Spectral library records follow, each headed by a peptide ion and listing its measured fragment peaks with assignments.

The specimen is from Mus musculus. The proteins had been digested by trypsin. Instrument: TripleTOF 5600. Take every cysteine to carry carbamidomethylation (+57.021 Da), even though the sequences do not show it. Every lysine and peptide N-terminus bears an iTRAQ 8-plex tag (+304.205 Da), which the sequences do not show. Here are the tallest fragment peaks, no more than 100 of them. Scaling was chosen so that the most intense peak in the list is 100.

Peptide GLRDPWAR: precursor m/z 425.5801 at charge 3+
529.282 (Intensität 100.0) <y4>
160.087 (Intensität 53.1)
362.232 (Intensität 52.5) <b1>
175.120 (Intensität 47.4) <y1>
201.180 (Intensität 38.3)
284.140 (Intensität 31.5)
529.304 (Intensität 30.4)
110.072 (Intensität 27.4)
153.109 (Intensität 27.0)
159.092 (Intensität 24.2) <imm. W>
162.094 (Intensität 23.1)
746.441 (Intensität 22.0) <b4>
130.065 (Intensität 21.0)
246.159 (Intensität 19.9) <y2>
158.092 (Intensität 19.4) <y1-17>
317.202 (Intensität 18.0)
203.184 (Intensität 17.5)
219.191 (Intensität 17.5)
125.072 (Intensität 16.8)
512.259 (Intensität 16.5) <y4-17>
323.220 (Intensität 14.2)
447.314 (Intensität 13.2)
256.148 (Intensität 13.1)
432.228 (Intensität 12.8) <y3>
147.110 (Intensität 12.7)
355.177 (Intensität 12.6) <internal PWA>
475.304 (Intensität 12.2)
145.102 (Intensität 12.1)
166.102 (Intensität 12.0)
953.493 (Intensität 11.1)
143.109 (Intensität 11.0)
174.130 (Intensität 11.0)
729.419 (Intensität 11.0) <b4-17>
161.114 (Intensität 11.0)
305.209 (Intensität 10.9) <intact tag>
1001.591 (Intensität 10.5)
141.093 (Intensität 10.5)
112.087 (Intensität 9.9) <imm. R-17>
229.134 (Intensität 9.9)
171.062 (Intensität 9.4)
136.077 (Intensität 9.0)
674.443 (Intensität 9.0)
130.081 (Intensität 8.4)
143.096 (Intensität 8.4)
163.109 (Intensität 8.4)
192.155 (Intensität 8.3)
843.513 (Intensität 8.2) <b5>
674.471 (Intensität 8.1)
322.235 (Intensität 8.0)
132.084 (Intensität 7.9)
289.221 (Intensität 7.9)
415.215 (Intensität 7.8) <y3-17>
165.118 (Intensität 7.8)
128.062 (Intensität 7.6)
257.146 (Intensität 7.4)
442.245 (Intensität 7.4)
528.356 (Intensität 7.4)
316.213 (Intensität 7.3) <b3^2>
205.191 (Intensität 7.3)
255.104 (Intensität 7.3)
343.244 (Intensität 7.3)
600.330 (Intensität 7.3)
202.135 (Intensität 7.3)
418.292 (Intensität 7.3)
155.089 (Intensität 7.3)
221.192 (Intensität 7.3)
304.223 (Intensität 7.3)
644.308 (Intensität 7.3) <y5>
160.112 (Intensität 7.0)
485.297 (Intensität 6.9)
223.202 (Intensität 6.8)
475.325 (Intensität 6.8) <b2>
1131.646 (Intensität 6.8)
849.520 (Intensität 6.4)
614.383 (Intensität 6.4) <b3-17>
130.100 (Intensität 6.4)
697.405 (Intensität 6.3)
211.117 (Intensität 6.2)
286.156 (Intensität 6.2)
398.186 (Intensität 6.2)
453.240 (Intensität 6.2)
129.104 (Intensität 6.1)
238.125 (Intensität 5.9)
140.080 (Intensität 5.9)
185.092 (Intensität 5.8)
190.157 (Intensität 5.7)
604.354 (Intensität 5.7)
102.086 (Intensität 5.7)
170.117 (Intensität 5.7)
188.141 (Intensität 5.7)
188.152 (Intensität 5.7)
229.188 (Intensität 5.7)
849.415 (Intensität 5.6)
399.180 (Intensität 5.5)
532.364 (Intensität 5.3)
725.372 (Intensität 5.3)
419.243 (Intensität 5.2)
373.743 (Intensität 5.2)
327.214 (Intensität 5.2)
451.307 (Intensität 5.2)
Reliability: 0.99

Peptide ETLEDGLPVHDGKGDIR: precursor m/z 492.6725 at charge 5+
201.181 (Intensität 100.0)
160.087 (Intensität 84.8)
288.205 (Intensität 80.8) <y2>
434.252 (Intensität 63.5) <b1>
521.286 (Intensität 63.5)
110.070 (Intensität 50.8) <imm. H>
175.118 (Intensität 48.8) <y1>
219.193 (Intensität 48.1)
451.318 (Intensität 46.4)
323.222 (Intensität 41.1)
143.102 (Intensität 39.8)
203.181 (Intensität 37.2)
153.109 (Intensität 36.5)
162.092 (Intensität 28.8)
535.302 (Intensität 27.4) <b2>
227.065 (Intensität 26.9)
221.196 (Intensität 26.9)
949.560 (Intensität 26.0) <y6>
147.107 (Intensität 23.1)
388.244 (Intensität 22.4)
145.098 (Intensität 21.2)
517.284 (Intensität 20.9) <b2-18>
136.075 (Intensität 20.7)
169.133 (Intensität 20.5)
145.108 (Intensität 19.9)
305.205 (Intensität 19.8)
359.203 (Intensität 19.8)
406.260 (Intensität 19.1) <a1>
305.221 (Intensität 17.2)
159.106 (Intensität 16.6)
141.093 (Intensität 16.0)
503.277 (Intensität 15.3)
517.302 (Intensität 14.7)
440.287 (Intensität 14.0)
205.191 (Intensität 13.5)
362.231 (Intensität 13.4)
157.095 (Intensität 13.4)
163.112 (Intensität 13.4)
187.144 (Intensität 12.8)
158.093 (Intensität 12.7) <y1-17>
442.270 (Intensität 12.7)
165.117 (Intensität 12.2)
161.114 (Intensität 12.1)
790.460 (Intensität 12.1)
215.139 (Intensität 11.4)
580.364 (Intensität 11.4)
1110.587 (Intensität 11.4)
1397.771 (Intensität 11.4) <y10>
449.217 (Intensität 11.0)
702.395 (Intensität 10.7)
302.102 (Intensität 10.3)
662.391 (Intensität 10.2)
158.078 (Intensität 10.2)
174.105 (Intensität 10.2)
188.155 (Intensität 10.2)
284.089 (Intensität 10.2)
648.382 (Intensität 10.2) <b3>
646.381 (Intensität 9.7)
141.106 (Intensität 9.6)
777.406 (Intensität 9.6)
441.260 (Intensität 9.5)
516.340 (Intensität 9.5)
580.337 (Intensität 9.5)
548.352 (Intensität 9.1)
388.278 (Intensität 9.1)
773.337 (Intensität 9.1)
1001.564 (Intensität 9.1)
521.318 (Intensität 9.0)
304.227 (Intensität 8.9)
418.297 (Intensität 8.9)
914.468 (Intensität 8.9)
474.232 (Intensität 8.4)
535.283 (Intensität 8.3)
322.242 (Intensität 8.3)
1053.614 (Intensität 8.3)
463.296 (Intensität 7.8)
1300.726 (Intensität 7.8) <y9>
730.392 (Intensität 7.7)
740.369 (Intensität 7.7)
897.441 (Intensität 7.6)
458.260 (Intensität 7.6)
414.272 (Intensität 7.4)
532.809 (Intensität 7.3) <y7^2>
1039.544 (Intensität 7.2)
965.543 (Intensität 7.2)
1255.687 (Intensität 7.0)
344.163 (Intensität 7.0)
440.269 (Intensität 7.0)
478.236 (Intensität 7.0)
496.269 (Intensität 6.7)
452.280 (Intensität 6.7)
662.365 (Intensität 6.7)
404.278 (Intensität 6.5)
720.386 (Intensität 6.5)
364.258 (Intensität 6.5)
577.359 (Intensität 6.5)
461.303 (Intensität 6.4)
1075.650 (Intensität 6.4)
342.179 (Intensität 6.4)
380.165 (Intensität 6.4)
Reliability: 0.99